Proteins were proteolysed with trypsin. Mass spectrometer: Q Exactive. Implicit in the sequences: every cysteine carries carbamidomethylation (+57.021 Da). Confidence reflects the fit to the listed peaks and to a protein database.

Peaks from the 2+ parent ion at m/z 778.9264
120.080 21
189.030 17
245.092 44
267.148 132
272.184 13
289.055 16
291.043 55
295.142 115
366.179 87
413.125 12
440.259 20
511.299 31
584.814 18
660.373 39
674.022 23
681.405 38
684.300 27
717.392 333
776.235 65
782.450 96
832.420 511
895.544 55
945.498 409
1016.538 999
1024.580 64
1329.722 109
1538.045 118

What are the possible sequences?
- NLGTFELTGIAPAPR	99%

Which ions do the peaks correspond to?
267.148 is b3-18 | 1329.722 is y13 | 782.450 is y8 | 1024.580 is y10 | 895.544 is y9 | 681.405 is y7 | 511.299 is y5 | 120.080 is imm. F | 440.259 is y4

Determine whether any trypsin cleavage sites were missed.
Count: 0.

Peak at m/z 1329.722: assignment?
It is y13 at m/z 1329.722: the last 13 residues (GTFELTGIAPAPR), charge 1+.

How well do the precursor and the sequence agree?
The m/z should be 778.9252 in theory, so the error is +1.5 ppm.

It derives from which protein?
Chaperone protein DnaK (dnaK, A0AAI9EIZ7), residues 430 to 444.